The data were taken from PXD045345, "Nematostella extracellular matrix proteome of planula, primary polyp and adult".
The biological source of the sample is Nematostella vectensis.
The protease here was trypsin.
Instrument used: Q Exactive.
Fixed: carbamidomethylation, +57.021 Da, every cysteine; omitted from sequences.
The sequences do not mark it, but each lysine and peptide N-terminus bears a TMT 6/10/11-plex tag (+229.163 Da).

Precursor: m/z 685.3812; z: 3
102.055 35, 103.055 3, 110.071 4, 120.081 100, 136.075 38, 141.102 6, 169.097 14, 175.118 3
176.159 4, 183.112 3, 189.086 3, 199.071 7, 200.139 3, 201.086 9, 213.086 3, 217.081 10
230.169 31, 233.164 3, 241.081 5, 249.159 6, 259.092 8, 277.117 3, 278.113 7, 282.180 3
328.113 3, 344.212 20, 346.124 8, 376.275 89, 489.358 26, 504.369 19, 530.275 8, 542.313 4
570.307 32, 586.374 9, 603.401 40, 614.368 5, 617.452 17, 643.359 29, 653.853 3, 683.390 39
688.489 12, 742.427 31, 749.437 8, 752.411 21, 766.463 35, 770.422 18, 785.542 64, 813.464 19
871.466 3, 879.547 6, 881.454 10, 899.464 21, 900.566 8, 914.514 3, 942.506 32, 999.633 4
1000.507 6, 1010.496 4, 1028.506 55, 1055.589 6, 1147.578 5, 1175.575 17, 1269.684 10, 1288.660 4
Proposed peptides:
1. NPELSEEFLYNIK | high, 99%
PTMs: only the fixed ones | Monoisotopic mass: 2053.1138 Da | Error: +3.9 ppm | Backbone bonds with an ion: 11 of 12 | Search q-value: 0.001 | Residues the ladder does not order: P2-E3
Labelled peaks: 102.055: immonium E | 120.081: immonium F | 136.075: immonium Y | 189.086: internal SE-CO | 199.071: internal SE-H2O | 217.081: internal SE | 230.169: whole tag | 241.081: internal EE-H2O | 259.092: internal EE | 277.117: internal EF | 278.113: internal YN | 328.113: internal SEE-H2O | 344.212: b1 | 346.124: internal SEE | 376.275: y1 | 489.358: y2 | 542.313: a3 | 570.307: b3 | 586.374: y3-NH3 | 603.401: y3 | 683.390: b4 | 742.427: a5 | 749.437: y4-NH3 | 752.411: b5-H2O | 766.463: y4 | 770.422: b5 | 871.466: a6 | 879.547: y5 | 881.454: b6-H2O | 899.464: b6 | 1000.507: a7 | 1010.496: b7-H2O | 1028.506: b7 | 1147.578: a8 | 1175.575: b8 | 1288.660: b9